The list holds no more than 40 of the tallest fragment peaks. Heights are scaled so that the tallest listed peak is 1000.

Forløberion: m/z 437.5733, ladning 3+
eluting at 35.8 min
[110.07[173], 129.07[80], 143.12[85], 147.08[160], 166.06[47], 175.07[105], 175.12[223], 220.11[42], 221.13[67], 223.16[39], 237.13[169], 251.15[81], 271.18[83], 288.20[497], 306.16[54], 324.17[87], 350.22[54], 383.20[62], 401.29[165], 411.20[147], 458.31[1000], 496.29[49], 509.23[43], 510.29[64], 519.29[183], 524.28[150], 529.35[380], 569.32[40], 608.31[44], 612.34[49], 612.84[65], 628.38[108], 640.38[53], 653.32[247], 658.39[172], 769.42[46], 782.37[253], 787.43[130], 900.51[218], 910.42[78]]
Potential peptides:
1. SSVHLEEAGILR, firm, 99%
Molecular formula: C56H95N17O19
Precursor error: -0.7 ppm
Bonds covered: 11 of 11
Residues the ladder does not order: none
Peak annotations:
[110.07[173] "imm. H", 129.07[80] "int AG", 143.12[85] "n/a", 147.08[160] "a_2", 166.06[47] "n/a", 175.07[105] "b_2", 175.12[223] "y_1", 220.11[42] "n/a", 221.13[67] "n/a", 223.16[39] "int HL-CO", 237.13[169] "int VH", 251.15[81] "int HL", 271.18[83] "y_2-NH3", 288.20[497] "y_2", 306.16[54] "int SVH-H2O", 324.17[87] "int SVH", 350.22[54] "int VHL", 383.20[62] "a_4", 401.29[165] "y_3", 411.20[147] "b_4", 458.31[1000] "y_4", 496.29[49] "a_5", 509.23[43] "int HLEE", 510.29[64] "y_9-H2O 2+", 519.29[183] "y_9 2+", 524.28[150] "b_5", 529.35[380] "y_5", 569.32[40] "n/a", 608.31[44] "n/a", 612.34[49] "y_11 2+", 612.84[65] "y_11 2+ M+1", 628.38[108] "n/a", 640.38[53] "y_6-H2O", 653.32[247] "b_6", 658.39[172] "y_6", 769.42[46] "y_7-H2O", 782.37[253] "b_7", 787.43[130] "y_7", 900.51[218] "y_8", 910.42[78] "b_9"]

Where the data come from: Origin (species): Homo sapiens. For these spectra the fragmentation method was HCD.